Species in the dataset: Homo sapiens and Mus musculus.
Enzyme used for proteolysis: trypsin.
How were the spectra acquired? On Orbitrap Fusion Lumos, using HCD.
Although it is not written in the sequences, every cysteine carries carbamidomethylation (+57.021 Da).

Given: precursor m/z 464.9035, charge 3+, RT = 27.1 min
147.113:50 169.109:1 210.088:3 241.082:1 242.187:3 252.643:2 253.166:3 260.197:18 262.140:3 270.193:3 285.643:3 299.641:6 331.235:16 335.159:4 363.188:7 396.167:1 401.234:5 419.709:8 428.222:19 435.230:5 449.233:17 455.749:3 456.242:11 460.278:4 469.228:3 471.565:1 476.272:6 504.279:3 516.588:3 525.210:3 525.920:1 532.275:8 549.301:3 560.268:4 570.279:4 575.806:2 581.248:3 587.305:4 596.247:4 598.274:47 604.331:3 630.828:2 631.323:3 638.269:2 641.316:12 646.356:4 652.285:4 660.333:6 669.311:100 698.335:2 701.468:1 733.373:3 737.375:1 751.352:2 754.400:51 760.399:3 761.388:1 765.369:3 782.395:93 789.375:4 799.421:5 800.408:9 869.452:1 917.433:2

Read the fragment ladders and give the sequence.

The 3+ precursor at m/z 464.9035 corresponds to a neutral mass of 1391.689 Da.

With water plus a proton (19.018) as the starting point, the y ladder from the C-terminus reads:
y1 147.113: +128.095 = K
y2 262.140: +115.027 = D
y3 363.188: +101.048 = T
y4 476.272: +113.084 = L/I
y5 604.331: +128.059 = Q
y6 733.373: +129.042 = E
Interval from the last y ion to the full peptide (MH+): 659.32 = residues left unassigned

b series, read from the N-terminus, starting from a proton (1.007):
b2 270.193: +269.186 = tentatively L/I + R, order unknown
b3 401.234: +131.041 = M
b4 532.275: +131.041 = M
b5 660.333: +128.058 = Q
b6 789.375: +129.042 = E
b7 917.433: +128.058 = Q

What the steps support is [269.186]MMQEQLTDK; they leave the rest open. Each L may be isoleucine.

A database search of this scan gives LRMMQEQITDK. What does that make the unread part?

269.186 = LR (calculated 269.185)
Total: 1391.690 Da calculated, 1391.689 Da from the precursor.

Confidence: very high, 99%
Peaks accounted for:
m/z 147.113: y1
m/z 253.166: b2-NH3
m/z 262.140: y2
m/z 270.193: b2
m/z 363.188: y3
m/z 401.234: b3
m/z 476.272: y4
m/z 504.279: a4
m/z 532.275: b4
m/z 587.305: y5-NH3
m/z 604.331: y5
m/z 660.333: b5
m/z 733.373: y6
m/z 789.375: b6
m/z 917.433: b7